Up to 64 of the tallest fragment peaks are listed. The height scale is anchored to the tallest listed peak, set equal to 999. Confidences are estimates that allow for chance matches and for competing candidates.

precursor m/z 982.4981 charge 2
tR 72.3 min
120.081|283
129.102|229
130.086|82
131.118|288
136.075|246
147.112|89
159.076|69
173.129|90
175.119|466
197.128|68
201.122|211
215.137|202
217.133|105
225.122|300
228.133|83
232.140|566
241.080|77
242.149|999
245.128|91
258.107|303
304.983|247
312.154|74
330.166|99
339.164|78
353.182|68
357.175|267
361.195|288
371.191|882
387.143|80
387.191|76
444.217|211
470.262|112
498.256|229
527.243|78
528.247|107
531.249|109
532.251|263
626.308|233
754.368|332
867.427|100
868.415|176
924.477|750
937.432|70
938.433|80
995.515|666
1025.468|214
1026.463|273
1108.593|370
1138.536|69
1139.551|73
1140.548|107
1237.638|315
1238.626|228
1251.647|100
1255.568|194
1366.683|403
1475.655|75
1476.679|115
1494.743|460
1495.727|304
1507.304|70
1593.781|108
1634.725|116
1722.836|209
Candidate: LQEVQEELAGLQQHWR (high)
Mods: none; Calculated mass: 1962.9912 Da; Bonds covered: 13 of 15; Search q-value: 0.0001; Observed mass: 1962.982 Da
Peak assignments: 242.149 (b2), 371.191 (b3), 924.477 (y7), 995.515 (y8), 175.119 (y1), 1494.743 (y12), 1366.683 (y11), 1108.593 (y9), 754.368 (y5), 1237.638 (y10), 258.107 (internal-QE), 225.122 (b2-NH3), 361.195 (y2), 357.175 (internal-QEV), 626.308 (y4), 498.256 (y3), 1722.836 (y14), 470.262 (b4), 228.133 (internal-VQ), 339.164 (internal-QEV-H2O), 353.182 (b3-H2O)

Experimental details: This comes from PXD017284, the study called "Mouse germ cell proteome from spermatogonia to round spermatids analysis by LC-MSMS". Taxon: Mus musculus. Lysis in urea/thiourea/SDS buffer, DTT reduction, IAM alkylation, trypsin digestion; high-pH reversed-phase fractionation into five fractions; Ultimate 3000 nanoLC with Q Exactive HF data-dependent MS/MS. Conditions of this sample: material: male germ cells; fraction: fraction 2. Digested with trypsin. Acquisition details: instrument Q Exactive HF, fragmentation HCD.